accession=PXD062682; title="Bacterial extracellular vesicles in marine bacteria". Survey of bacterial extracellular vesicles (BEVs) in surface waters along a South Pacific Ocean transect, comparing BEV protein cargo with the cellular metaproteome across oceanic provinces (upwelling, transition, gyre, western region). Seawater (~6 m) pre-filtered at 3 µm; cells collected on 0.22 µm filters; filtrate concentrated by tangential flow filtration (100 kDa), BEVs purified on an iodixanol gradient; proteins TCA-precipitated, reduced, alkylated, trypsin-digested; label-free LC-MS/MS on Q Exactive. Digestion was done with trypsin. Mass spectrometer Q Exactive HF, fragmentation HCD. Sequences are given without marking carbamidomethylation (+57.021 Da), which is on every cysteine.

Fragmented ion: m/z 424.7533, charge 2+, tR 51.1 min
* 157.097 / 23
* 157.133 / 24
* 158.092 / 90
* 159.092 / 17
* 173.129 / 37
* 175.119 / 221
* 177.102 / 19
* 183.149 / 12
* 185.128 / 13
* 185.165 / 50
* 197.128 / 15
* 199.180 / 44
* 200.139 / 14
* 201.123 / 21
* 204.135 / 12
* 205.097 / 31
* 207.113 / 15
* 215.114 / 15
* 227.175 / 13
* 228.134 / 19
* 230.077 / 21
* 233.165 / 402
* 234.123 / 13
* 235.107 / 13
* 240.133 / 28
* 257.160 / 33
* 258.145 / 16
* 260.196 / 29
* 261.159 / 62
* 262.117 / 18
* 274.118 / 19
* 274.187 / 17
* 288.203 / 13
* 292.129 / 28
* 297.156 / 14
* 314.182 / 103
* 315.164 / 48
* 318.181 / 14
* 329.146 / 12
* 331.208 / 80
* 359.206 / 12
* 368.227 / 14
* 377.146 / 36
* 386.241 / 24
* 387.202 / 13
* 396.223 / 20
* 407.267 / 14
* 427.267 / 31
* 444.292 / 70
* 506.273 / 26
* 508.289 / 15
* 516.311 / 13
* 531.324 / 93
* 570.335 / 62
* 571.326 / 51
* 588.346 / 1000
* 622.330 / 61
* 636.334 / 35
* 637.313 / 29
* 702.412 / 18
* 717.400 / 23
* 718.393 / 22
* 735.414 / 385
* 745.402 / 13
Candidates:
1. LFGAKAGGK (confidence 85%)
PTMs: none; Error: +0.5 ppm; Share of listed intensity explained: 62%; Bond coverage: 5 of 8; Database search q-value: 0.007; Order not fixed by the main ion series: A4-A6, G8-K9
Marked peaks: 177.102 int(FG-CO), 200.139 int(AK), 204.135 y2, 205.097 int(FG), 233.165 a2, 257.160 int(GAK), 261.159 b2, 314.182 b7-H2O 2+, 315.164 y4-NH3, 318.181 b3, 531.324 y6, 570.335 b6-H2O, 571.326 b6-NH3, 588.346 b6, 718.393 y8-NH3, 735.414 y8